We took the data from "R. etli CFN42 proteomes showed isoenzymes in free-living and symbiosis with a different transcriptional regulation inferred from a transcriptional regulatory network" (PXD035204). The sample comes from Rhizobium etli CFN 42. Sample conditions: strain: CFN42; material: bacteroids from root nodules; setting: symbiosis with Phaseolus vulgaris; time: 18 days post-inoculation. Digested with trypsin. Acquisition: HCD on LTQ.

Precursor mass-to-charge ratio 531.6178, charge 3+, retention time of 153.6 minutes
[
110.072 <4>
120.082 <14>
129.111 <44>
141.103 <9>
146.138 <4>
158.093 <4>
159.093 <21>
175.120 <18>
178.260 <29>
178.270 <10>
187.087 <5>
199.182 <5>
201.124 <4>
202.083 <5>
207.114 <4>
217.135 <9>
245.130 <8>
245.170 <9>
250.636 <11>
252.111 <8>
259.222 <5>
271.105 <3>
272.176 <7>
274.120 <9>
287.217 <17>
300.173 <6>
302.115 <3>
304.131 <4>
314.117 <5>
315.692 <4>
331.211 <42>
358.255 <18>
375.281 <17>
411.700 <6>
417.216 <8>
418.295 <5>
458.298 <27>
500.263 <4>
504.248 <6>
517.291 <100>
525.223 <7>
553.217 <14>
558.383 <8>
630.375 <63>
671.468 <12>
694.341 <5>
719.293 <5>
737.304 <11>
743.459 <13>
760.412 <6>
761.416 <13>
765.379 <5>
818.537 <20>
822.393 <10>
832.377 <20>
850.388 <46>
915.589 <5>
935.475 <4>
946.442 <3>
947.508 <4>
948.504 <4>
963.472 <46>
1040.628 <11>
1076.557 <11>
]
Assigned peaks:
175.120,y1 +R
331.211,y3 +GV
517.291,y4 +W
630.375,y5 +I
315.692,y5^2
743.459,y6 +I
1040.628,y9 +PSI
302.115,b2 +DW
553.217,b4 +NH
737.304,b6 +PS
850.388,b7 +I
963.472,b8 +I
1076.557,b9 +I
158.093,y1-17
500.263,y4-17
250.636,y4-17^2
719.293,b6-18
832.377,b7-18
946.442,b8-17
274.120,a2
525.223,a4
822.393,a7
935.475,a8
201.124,int SI
252.111,int NH
272.176,int IW-28
300.173,int IW
110.072,immonium H
159.093,immonium W
Rank 1: DWNHPSIIIWGVR
How sure: 99%
Also possible: none in contention
Monoisotopic mass: 1591.8259 Da; Share of listed intensity explained: 59%; Bonds covered: 8 of 12; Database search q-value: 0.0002; Protein match: Beta-D-galactosidase protein (lacZ2, Q2K3X6); Residues: 366-378; Observed mass: 1591.832 Da; Stretches of unproven order: D1-W2, N3-H4, P5-S6, G11-V12